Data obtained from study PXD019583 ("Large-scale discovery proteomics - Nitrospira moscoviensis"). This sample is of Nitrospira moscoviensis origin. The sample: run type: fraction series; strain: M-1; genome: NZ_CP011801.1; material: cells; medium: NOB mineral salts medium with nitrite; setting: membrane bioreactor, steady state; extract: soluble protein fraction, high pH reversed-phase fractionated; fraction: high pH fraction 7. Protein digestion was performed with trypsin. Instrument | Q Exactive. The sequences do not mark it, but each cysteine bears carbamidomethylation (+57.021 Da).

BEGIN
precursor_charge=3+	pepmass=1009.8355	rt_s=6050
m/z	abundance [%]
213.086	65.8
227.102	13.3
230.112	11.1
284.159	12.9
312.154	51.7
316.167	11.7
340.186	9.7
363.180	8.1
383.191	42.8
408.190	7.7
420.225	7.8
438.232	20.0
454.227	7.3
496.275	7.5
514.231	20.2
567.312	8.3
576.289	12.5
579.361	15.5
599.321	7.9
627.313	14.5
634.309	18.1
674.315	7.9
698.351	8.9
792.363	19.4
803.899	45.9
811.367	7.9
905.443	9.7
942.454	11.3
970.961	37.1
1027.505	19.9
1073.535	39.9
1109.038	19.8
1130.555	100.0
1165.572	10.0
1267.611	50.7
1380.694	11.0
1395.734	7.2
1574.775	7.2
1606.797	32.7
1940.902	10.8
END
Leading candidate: ALPDVAMLYLGGGYPELHGPALSENVGMR [99%]
PTMs: none
Matched intensity: 86%
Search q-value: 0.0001
Protein: Cobyrinate a,c-diamide synthase (cbiA, A0A0K2GBA6)
Organism: Nitrospira moscoviensis
Neutral mass: 3026.485 Da
Marked peaks: 213.086 PD internal; 227.102 PE internal; 312.154 PDV internal; 316.167 AML internal; 340.186 PEL internal; 363.180 y3; 383.191 PDVA internal; 408.190 MLY internal; 496.275 b5; 514.231 PDVAM internal; 567.312 b6; 576.289 y5; 627.313 PDVAML internal; 634.309 y12^2+; 698.351 b7; 792.363 y7; 803.899 y15^2+; 905.443 y8; 942.454 y18^2+; 970.961 y19^2+; 1027.505 y20^2+; 1073.535 y10; 1109.038 y21^2+; 1130.555 y11; 1165.572 y22^2+; 1267.611 y12; 1380.694 y13; 1606.797 y15; 1940.902 y19